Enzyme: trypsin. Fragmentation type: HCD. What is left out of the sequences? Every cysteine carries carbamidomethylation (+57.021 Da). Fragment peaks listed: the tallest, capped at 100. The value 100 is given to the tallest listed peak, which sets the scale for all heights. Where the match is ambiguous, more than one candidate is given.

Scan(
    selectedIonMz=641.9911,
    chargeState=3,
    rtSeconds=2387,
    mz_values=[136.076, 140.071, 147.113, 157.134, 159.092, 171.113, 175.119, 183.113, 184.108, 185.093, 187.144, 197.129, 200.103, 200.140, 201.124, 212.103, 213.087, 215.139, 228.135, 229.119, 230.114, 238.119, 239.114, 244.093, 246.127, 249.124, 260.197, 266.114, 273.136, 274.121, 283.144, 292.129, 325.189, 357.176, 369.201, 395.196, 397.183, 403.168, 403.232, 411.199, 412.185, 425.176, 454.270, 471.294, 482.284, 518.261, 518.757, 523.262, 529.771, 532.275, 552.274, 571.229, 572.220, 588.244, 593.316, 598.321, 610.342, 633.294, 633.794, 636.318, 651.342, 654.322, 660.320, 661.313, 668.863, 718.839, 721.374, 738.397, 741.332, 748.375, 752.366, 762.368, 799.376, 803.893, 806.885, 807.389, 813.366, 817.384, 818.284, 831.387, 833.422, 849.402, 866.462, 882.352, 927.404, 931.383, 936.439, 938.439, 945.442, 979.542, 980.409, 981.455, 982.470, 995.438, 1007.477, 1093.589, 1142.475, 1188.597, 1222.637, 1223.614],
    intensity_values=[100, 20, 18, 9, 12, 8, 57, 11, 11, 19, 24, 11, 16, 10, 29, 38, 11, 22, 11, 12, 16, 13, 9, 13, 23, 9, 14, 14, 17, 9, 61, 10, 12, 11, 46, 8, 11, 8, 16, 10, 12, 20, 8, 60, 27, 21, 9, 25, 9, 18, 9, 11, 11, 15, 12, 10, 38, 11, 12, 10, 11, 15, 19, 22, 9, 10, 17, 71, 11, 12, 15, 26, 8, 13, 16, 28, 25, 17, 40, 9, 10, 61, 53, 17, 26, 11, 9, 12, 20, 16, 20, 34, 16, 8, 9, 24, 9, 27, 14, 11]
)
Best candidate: QTAQCLENLQQQLGHR
Confidence: confident
Mods: only the fixed ones | Formula: C78H130N28O27S | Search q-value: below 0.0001 | Measured neutral mass: 1922.951 Da
Peak annotations: 175.119 [y1], 212.103 [b2-H2O], 213.087 [b2-NH3], 230.114 [b2], 283.144 [b3-H2O], 357.176 [int. LEN], 369.201 [y3], 403.168 [int. CLE], 411.199 [b4-H2O], 412.185 [b4-NH3], 482.284 [y4], 571.229 [b5-H2O], 572.220 [b5-NH3], 593.316 [y5-NH3], 610.342 [y5], 636.318 [precursor-NH3(3+)], 721.374 [y6-NH3], 738.397 [y6], 748.375 [y12(2+)], 803.893 [y13-NH3(2+)], 866.462 [y7], 927.404 [b8-H2O], 979.542 [y8], 1093.589 [y9], 1222.637 [y10]